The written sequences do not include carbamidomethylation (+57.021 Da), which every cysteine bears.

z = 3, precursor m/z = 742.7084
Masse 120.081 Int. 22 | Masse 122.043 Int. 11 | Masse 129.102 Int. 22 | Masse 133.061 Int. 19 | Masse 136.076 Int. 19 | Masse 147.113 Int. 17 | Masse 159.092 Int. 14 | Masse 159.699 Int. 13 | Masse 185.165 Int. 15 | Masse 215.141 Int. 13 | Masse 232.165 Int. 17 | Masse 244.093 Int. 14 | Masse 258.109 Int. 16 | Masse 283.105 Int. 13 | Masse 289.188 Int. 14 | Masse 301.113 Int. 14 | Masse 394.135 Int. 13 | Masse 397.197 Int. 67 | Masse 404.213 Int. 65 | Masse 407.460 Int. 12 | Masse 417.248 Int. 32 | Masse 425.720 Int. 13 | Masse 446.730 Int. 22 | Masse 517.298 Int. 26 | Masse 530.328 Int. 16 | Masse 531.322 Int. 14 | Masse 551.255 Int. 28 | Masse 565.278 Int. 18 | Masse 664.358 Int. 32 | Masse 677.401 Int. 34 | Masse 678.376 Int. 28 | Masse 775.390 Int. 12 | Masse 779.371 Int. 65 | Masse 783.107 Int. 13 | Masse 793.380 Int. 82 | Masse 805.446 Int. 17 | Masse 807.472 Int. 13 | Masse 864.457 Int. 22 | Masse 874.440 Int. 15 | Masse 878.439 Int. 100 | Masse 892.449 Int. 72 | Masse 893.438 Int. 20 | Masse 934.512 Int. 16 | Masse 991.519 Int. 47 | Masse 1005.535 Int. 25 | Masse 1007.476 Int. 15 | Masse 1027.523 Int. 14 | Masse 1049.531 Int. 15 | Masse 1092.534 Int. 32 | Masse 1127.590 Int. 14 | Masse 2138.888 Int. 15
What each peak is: imm F at 120.081; y_1-H2O+ at 129.102; y_1+ at 147.113; int. NE at 244.093; int. EQ at 258.109; int. EGN-H2O at 283.105; y_3+ at 289.188; int. EGN at 301.113; b_7++ at 397.197; y_4+ at 404.213; b_8++ at 446.730; y_5+ at 517.298; b_5+ at 551.255; y_6+ at 664.358; y_7-NH3+ at 775.390; b_7+ at 793.380; a_8+ at 864.457; b_8-H2O+ at 874.440; b_8+ at 892.449; b_9+ at 1005.535; y_10+ at 1092.534
Candidate: LGEHNIEVLEGNEQFIN[Deamidated]AAK
Estimated probability: 99%
PTMs: deamidation on N17
Elemental formula: C97H152N26O34
Monoisotopic mass: 2225.0964 Da
Error: +3.1 ppm
Backbone bonds with an ion: 10 of 19
Observed mass: 2225.103 Da
Residues whose order the peaks leave open: L1-N5, I6-E7, G11-Q14

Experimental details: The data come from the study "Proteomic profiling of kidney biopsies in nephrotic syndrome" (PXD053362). Taxon: Homo sapiens. Digestion protease: trypsin. The mass spectrometer used was Orbitrap Exploris 480, with HCD as the fragmentation method.